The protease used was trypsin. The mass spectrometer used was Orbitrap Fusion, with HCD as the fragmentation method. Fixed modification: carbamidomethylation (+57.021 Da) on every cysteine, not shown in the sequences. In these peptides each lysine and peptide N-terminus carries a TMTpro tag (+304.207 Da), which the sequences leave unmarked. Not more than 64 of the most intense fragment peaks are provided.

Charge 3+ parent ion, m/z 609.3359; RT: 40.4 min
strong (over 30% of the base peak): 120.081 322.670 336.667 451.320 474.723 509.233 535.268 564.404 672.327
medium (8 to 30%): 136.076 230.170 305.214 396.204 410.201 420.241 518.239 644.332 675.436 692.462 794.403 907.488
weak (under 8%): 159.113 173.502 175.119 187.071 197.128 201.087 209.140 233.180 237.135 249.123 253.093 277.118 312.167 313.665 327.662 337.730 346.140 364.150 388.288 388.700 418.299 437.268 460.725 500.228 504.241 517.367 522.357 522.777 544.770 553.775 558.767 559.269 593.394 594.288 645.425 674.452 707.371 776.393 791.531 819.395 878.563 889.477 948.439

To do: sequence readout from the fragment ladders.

Given a precursor m/z of 609.3359 and a charge of 3+, the neutral mass equals 1824.986 Da.

y ladder, read from the C-terminal end, beginning with water plus a proton (19.018):
y1 451.320: +432.302 = K(+304.21)
y2 564.404: +113.084 = L/I
y3 692.462: +128.058 = Q
y4 791.531: +99.069 = V
y5 878.563: +87.032 = S
Step from the final y ion to the whole peptide (MH+): 947.43 = a stretch that the mass alone does not identify

b ions, from the N-terminus, starting at a proton (1.007):
b1 420.241: +419.234 = D with the terminal +304.21
b2 535.268: +115.027 = D
b3 672.327: +137.059 = H
b4 819.395: +147.068 = F
b5 948.439: +129.044 = E

This spectrum was matched to DDHFESVQLK, which has a computed mass of 1824.987 Da. The steps do not tell L from I, so the letters chosen there are not shown by the ladders.

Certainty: 0.99
Explained peaks: 336.667: b3 2+ | 535.268: b2 | 451.320: y1 | 672.327: b3 | 509.233: b6-H2O 2+ | 120.081: imm F | 474.723: b5 2+ | 564.404: y2 | 410.201: b4 2+ | 518.239: b6 2+ | 420.241: b1 | 692.462: y3 | 675.436: y3-NH3 | 305.214: whole tag | 644.332: a3 | 346.140: internal-FES-H2O | 277.118: internal-FE | 253.093: internal-DH | 878.563: y5 | 559.269: b7-H2O 2+ isotope | 558.767: b7-H2O 2+ | 364.150: internal-FES | 674.452: y3-H2O | 791.531: y4 | 327.662: b3-H2O 2+ | 948.439: b5 | 819.395: b4 | 249.123: internal-FE-CO